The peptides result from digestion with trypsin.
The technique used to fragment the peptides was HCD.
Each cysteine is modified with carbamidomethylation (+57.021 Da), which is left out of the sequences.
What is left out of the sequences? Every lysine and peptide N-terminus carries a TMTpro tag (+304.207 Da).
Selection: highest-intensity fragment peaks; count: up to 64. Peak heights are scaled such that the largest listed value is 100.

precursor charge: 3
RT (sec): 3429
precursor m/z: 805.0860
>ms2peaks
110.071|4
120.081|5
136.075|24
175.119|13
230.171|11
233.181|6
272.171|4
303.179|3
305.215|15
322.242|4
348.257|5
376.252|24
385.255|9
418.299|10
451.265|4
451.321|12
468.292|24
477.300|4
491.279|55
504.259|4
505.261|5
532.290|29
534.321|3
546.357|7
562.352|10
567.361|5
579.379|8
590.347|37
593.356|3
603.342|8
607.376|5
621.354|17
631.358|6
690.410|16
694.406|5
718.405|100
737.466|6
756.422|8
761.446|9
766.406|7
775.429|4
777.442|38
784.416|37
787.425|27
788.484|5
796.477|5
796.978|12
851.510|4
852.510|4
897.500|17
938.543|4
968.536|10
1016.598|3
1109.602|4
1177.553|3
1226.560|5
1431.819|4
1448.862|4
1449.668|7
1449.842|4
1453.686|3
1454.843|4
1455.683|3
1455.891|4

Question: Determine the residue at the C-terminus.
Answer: Arginine, R.

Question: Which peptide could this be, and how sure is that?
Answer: ATGSYIAGTNGNSNGLVPM[+15.9949]LR, 0.99

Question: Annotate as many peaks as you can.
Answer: imm(Y) at 136.075 | y1 at 175.119 | cleaved tag at 305.215 | a1 at 348.257 | b1 at 376.252 | y4-CH4SO at 468.292 | b2 at 477.300 | y4 at 532.290 | b3 at 534.321 | y5-CH4SO at 567.361 | a4 at 593.356 | b4-H2O at 603.342 | b4 at 621.354 | y5 at 631.358 | y7-CH4SO at 737.466 | a5 at 756.422 | b5-H2O at 766.406 | b5 at 784.416 | y8-CH4SO at 851.510 | y8-CH4SO iso1 at 852.510 | b6 at 897.500 | y9-CH4SO at 938.543 | b7 at 968.536 | y11-CH4SO at 1109.602